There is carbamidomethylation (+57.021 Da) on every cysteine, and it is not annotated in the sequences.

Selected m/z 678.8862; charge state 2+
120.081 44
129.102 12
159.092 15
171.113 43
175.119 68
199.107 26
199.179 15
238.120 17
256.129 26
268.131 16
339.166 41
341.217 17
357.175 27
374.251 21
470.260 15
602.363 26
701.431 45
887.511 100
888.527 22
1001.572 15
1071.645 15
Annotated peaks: {"887.511": "y7", "175.119": "y1", "701.431": "y6", "171.113": "a2", "339.166": "b4-18", "357.175": "b4", "602.363": "y5", "199.107": "b2", "256.129": "internal PSA", "374.251": "y3", "238.120": "internal PSA-18", "268.131": "b3-18", "159.092": "W immonium", "470.260": "b5"}
Peptide: TPSAIWVIDAKR
Chance of being right: 99%
Modified residues: none | Mass error: +1.3 ppm | Intensity explained: 78% | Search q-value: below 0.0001 | Precursor neutral mass: 1355.758 Da

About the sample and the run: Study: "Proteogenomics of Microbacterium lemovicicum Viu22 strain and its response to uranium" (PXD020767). The origin of the sample is Microbacterium sp. LEw-1055. Sample conditions: strain: Viu22. enzyme=trypsin. Mass spectrometer: Q Exactive HF.